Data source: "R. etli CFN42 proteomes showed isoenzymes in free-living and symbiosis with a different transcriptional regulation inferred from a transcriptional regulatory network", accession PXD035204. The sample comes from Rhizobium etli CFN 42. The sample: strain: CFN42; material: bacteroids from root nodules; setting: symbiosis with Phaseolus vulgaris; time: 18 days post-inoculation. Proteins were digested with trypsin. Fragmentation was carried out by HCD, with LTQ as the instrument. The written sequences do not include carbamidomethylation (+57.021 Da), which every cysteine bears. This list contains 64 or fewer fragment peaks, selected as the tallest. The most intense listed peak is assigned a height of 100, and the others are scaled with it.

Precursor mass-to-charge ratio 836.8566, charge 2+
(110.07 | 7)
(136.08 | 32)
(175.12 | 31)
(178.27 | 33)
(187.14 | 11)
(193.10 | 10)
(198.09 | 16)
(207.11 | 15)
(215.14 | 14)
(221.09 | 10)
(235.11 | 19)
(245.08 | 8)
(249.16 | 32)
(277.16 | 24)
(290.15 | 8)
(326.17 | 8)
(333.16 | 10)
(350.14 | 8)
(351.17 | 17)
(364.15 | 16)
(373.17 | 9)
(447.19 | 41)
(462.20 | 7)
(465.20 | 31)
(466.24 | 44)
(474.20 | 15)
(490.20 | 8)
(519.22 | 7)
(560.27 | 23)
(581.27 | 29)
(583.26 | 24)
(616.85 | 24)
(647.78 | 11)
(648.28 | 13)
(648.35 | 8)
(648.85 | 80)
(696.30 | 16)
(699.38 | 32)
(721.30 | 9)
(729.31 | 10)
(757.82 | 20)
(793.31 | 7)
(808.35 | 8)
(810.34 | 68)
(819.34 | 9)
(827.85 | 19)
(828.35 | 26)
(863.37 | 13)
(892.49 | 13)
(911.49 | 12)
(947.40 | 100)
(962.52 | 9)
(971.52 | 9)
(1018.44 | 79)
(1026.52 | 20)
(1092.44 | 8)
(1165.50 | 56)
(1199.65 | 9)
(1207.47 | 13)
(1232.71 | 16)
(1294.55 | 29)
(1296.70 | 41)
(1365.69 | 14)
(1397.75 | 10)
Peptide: GTGYEFAHNDDYQR
Probability correct: 99%
Molecular formula: C72H97N21O26
Matched intensity: 55%
Bond coverage: 12 of 13
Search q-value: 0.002
Protein: Nitrogenase protein alpha chain (RHE_PD00307, Q8KIP2)
Residues the ladder does not order: Y12-Q13
Identified fragments:
y1 +R	175.12
y3 +YQ	466.24
y4 +D	581.27
y5 +D	696.30
y6 +N	810.34
y7 +H	947.40
y7(2+)	474.20
y8 +A	1018.44
y9 +F	1165.50
y9(2+)	583.26
y10 +E	1294.55
y10(2+)	647.78
y11(2+) +Y	729.31
y12(2+) +G	757.82
y13(2+) +T	808.35
b8	863.37
b10 +ND	1092.44
b11 +D	1207.47
y6-17	793.31
y7-18(2+)	465.20
b3-18	198.09
b5-18	490.20
parent-18(2+)	827.85
parent-17(2+)	828.35
int GY-28	193.10
int GY	221.09
int GYE	350.14
imm(H)	110.07
imm(Y)	136.08
y10(2+) isotope	648.28